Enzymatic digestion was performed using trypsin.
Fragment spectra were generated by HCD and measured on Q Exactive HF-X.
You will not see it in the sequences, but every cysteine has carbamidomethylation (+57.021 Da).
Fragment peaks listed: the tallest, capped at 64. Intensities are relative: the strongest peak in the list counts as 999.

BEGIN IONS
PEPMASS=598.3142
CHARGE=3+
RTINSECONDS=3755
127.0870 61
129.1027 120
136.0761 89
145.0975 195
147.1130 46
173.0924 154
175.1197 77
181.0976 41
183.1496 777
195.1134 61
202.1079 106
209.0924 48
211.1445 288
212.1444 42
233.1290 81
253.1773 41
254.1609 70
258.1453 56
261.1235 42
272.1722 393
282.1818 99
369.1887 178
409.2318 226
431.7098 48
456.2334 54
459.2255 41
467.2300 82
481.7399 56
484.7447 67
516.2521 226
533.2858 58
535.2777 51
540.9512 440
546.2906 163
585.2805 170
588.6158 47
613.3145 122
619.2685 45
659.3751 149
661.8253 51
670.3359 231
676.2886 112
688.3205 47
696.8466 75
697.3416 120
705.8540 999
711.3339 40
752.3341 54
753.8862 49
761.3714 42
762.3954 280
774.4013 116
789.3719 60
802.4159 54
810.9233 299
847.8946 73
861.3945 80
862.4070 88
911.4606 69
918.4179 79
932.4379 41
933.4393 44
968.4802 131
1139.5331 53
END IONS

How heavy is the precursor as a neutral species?
Subtract 1.00728 from the m/z and multiply the result by 3: 1791.921 Da.

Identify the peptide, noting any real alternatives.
{"ATPIANGSLGHDIHHPR": "99%"}

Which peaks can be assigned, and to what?
145.0975  a2
173.0924  b2
175.1197  y1
183.1496  int. PI-28
211.1445  int. PI
254.1609  y2-18
258.1453  int. GSL
272.1722  y2
282.1818  int. PIA
409.2318  y3
456.2334  y7^2
484.7447  y8^2
540.9512  y15^3
546.2906  y4
613.3145  y11^2
659.3751  y5
661.8253  y12-17^2
670.3359  y12^2
696.8466  y13-18^2
697.3416  y13-17^2
705.8540  y13^2
753.8862  y14-17^2
762.3954  y14^2
774.4013  y6
802.4159  y15-17^2
810.9233  y15^2
911.4606  y7
968.4802  y8